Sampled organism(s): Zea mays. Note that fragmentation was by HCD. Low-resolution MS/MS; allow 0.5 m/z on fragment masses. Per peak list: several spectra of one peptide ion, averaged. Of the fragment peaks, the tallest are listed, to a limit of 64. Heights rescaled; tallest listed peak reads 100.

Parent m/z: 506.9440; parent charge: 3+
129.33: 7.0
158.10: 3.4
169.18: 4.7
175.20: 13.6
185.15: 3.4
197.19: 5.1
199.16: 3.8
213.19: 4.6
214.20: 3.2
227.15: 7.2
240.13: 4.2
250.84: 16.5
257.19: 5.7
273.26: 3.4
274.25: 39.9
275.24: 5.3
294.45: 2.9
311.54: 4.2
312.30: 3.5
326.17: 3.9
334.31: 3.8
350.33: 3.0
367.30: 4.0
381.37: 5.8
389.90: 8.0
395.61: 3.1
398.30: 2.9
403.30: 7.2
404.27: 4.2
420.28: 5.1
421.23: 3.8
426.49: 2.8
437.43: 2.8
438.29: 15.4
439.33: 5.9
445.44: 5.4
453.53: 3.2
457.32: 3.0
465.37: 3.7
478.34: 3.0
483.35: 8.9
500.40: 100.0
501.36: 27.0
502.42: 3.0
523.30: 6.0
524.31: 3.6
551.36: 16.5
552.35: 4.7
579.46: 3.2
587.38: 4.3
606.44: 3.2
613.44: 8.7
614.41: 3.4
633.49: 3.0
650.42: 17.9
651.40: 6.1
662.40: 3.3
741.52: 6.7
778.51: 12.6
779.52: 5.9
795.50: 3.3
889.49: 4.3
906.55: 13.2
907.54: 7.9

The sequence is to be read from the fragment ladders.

The uncharged mass of the precursor at m/z 506.9440 (3+) is 1517.810 Da.

y series, read from the C-terminus, starting from water plus a proton (19.018):
y1 175.20: +156.18 = R
y2 274.25: +99.05 = V
y3 403.30: +129.05 = E
y4 500.40: +97.10 = P
y5 613.44: +113.04 = L/I
y6 741.52: +128.08 = K/Q
Last y ion to whole peptide (MH+): 777.30 = a gap of unknown composition

b-ion ladder, read starting at the N-terminus, from a single proton (1.007):
b 438.29: +437.28 = a gap of unknown composition
b 551.36: +113.07 = L/I
b 650.42: +99.06 = V
b 778.51: +128.09 = K/Q
b 906.55: +128.04 = K/Q

Putting the steps together: <437.28>LV(K/Q)(K/Q)LPEVR. This is not a full sequence. Mass does not tell L from I, so L stands for either.

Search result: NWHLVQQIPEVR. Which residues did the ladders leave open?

- NWH: calculated 437.181, observed 437.28
Peptide mass: 1517.810 Da (calculated).

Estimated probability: 0.99
Peak assignments: y1 = 175.20 | y4++ = 250.84 | a2 = 273.26 | y2 = 274.25 | b6++ = 389.90 | y3 = 403.30 | b3-H2O = 420.28 | b3 = 438.29 | b3 iso1 = 439.33 | y4-NH3 = 483.35 | y4 = 500.40 | y4 iso1 = 501.36 | b4 = 551.36 | b4 iso1 = 552.35 | y5 = 613.44 | b5 = 650.42 | b5 iso1 = 651.40 | y6 = 741.52 | b6 = 778.51 | b6 iso1 = 779.52 | b7 = 906.55 | b7 iso1 = 907.54